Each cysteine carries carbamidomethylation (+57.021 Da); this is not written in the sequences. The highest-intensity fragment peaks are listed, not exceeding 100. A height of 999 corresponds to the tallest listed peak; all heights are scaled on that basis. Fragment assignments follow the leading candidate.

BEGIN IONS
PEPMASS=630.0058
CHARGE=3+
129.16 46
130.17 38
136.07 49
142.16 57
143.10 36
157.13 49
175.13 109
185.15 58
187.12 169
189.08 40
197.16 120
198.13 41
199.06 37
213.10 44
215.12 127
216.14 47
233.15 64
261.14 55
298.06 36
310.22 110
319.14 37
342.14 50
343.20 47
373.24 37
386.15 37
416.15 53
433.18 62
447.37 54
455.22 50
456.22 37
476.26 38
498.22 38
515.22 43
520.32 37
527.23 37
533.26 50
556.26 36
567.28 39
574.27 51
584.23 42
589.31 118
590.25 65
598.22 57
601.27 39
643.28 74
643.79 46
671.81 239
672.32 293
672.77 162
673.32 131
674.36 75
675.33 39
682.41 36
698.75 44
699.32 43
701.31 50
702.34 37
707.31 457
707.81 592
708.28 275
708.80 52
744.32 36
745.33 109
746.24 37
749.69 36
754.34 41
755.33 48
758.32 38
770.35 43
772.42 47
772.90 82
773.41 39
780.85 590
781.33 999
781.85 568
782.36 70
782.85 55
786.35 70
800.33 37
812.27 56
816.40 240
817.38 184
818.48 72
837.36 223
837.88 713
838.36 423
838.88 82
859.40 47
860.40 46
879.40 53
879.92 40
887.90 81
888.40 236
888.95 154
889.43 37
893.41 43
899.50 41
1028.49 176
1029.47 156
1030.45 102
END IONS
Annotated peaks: 157.13 [y1-H2O+] | 175.13 [y1+] | 187.12 [a2+] | 197.16 [b2-H2O+] | 215.12 [b2+] | 310.22 [b3-H2O+] | 319.14 [y3+] | 416.15 [y4-NH3+] | 433.18 [y4+] | 589.31 [y6+] | 643.28 [y12++] | 672.32 [y13++] | 707.81 [y14++] | 781.33 [y15++] | 816.40 [y8+] | 837.88 [y16++] | 888.40 [y17++] | 1028.49 [y10+]
Interpretation: LTLFAGTRPDNIGVNSGR (confidence 99%)
Mods: none
Monoisotopic mass: 1886.9963 Da
Precursor mass error: -0.4 ppm
Protein: DUF1499 domain-containing protein (Tery_1824, Q114J3)
Position in protein: 40-57
Species: Trichodesmium erythraeum
Precursor neutral mass: 1886.996 Da
Order taken from the database: T7-R8, P9-D10, N11-I12, G13-V14, S16-G17

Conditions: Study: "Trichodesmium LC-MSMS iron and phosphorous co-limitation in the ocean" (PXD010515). Sample origin: Trichodesmium erythraeum IMS101. Sample conditions: strain: IMS101. Cleavage enzyme: trypsin. The experiment used Orbitrap Fusion as its mass spectrometer. The fragment scans are low resolution (about ±0.5 m/z).